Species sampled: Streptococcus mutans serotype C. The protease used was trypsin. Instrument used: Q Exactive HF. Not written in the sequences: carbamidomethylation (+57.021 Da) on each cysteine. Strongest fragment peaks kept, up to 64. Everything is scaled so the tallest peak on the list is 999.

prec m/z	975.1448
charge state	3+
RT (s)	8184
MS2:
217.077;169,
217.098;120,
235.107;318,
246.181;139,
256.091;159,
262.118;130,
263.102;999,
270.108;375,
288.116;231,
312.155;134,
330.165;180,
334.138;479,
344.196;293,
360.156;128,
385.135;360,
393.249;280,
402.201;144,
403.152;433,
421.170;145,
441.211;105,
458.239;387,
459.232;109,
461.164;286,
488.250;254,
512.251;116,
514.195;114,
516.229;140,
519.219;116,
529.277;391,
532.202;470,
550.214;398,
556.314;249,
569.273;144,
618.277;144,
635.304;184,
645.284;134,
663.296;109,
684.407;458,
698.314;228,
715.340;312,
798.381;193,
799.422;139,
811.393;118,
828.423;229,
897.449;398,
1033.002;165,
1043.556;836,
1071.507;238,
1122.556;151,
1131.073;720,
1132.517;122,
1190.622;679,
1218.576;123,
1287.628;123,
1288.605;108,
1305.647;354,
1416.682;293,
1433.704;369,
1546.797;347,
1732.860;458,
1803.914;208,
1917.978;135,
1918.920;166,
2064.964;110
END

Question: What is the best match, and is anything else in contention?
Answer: FDASEIPVFNAGEIQDFPFDKYFVK 0.99

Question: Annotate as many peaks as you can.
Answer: 235.107 [a2]; 246.181 [y2]; 262.118 [FN internal]; 263.102 [b2]; 270.108 [ASE-H2O internal]; 288.116 [ASE internal]; 312.155 [SEI-H2O internal]; 330.165 [SEI internal]; 334.138 [b3]; 344.196 [PVF internal]; 360.156 [DFP internal]; 393.249 [y3]; 421.170 [b4]; 458.239 [PVFN internal]; 488.250 [PFDK internal]; 529.277 [PVFNA internal]; 532.202 [b5-H2O]; 550.214 [b5]; 556.314 [y4]; 635.304 [a6]; 645.284 [b6-H2O]; 663.296 [b6]; 684.407 [y5]; 798.381 [PFDKYF internal]; 1033.002 [y17 2+]; 1043.556 [y8]; 1122.556 [y19-NH3 2+]; 1131.073 [y19 2+]; 1190.622 [y9]; 1287.628 [y10-H2O]; 1305.647 [y10]; 1416.682 [y11-NH3]; 1433.704 [y11]; 1546.797 [y12]; 1732.860 [y14]

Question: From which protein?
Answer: 3-oxoacyl-[acyl-carrier-protein] synthase 2 (fabF, A0AAX1K2D4), residues 41 to 65.

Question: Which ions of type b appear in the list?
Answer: b2, b3, b4, b5 and b6.

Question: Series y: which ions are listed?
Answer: y2, y3, y4, y5, y8, y9, y10, y11, y12, y14, y17 and y19.